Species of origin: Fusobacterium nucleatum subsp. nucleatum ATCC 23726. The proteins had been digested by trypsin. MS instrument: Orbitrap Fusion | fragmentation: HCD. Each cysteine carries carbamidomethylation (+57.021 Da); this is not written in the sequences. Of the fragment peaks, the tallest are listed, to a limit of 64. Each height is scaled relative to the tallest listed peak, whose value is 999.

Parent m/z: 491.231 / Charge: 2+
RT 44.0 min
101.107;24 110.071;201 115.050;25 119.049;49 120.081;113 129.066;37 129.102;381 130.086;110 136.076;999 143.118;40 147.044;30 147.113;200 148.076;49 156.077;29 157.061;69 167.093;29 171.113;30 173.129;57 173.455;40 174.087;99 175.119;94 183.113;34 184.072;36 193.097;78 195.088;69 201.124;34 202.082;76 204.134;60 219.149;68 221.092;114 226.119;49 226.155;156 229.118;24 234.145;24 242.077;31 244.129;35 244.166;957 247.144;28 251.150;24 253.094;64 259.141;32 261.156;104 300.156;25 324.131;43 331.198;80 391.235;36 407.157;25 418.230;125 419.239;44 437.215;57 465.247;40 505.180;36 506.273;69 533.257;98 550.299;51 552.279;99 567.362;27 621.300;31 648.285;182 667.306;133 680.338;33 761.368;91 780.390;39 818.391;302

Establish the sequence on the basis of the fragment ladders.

Precursor at m/z 491.231 and 2+, hence neutral mass 980.447 Da.

y series, C-terminal residue first, counted from water plus a proton (19.018):
y1 147.113: +128.095 = K
y2 244.166: +97.053 = P
y3 331.198: +87.032 = S
y4 418.230: +87.032 = S
y5 533.257: +115.027 = D
y6 648.285: +115.028 = D
y7 761.368: +113.083 = L/I
y8 818.391: +57.023 = G
From the last y ion to the intact peptide (MH+): 163.06 = Y

The match is YGLDDSSPK (calculated mass 980.445 Da). Telling L from I takes more than these masses.

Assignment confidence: firm
Ion assignments: immonium K = 101.107, y1-H2O = 129.102, y1-NH3 = 130.086, immonium Y = 136.076, GL-CO internal = 143.118, y1 = 147.113, GL internal = 171.113, a2 = 193.097, LD-CO internal = 201.124, b2 = 221.092, y2-H2O = 226.155, LD internal = 229.118, y2 = 244.166, y3 = 331.198, y4 = 418.230, y5 = 533.257, y6 = 648.285, y7 = 761.368, y8 = 818.391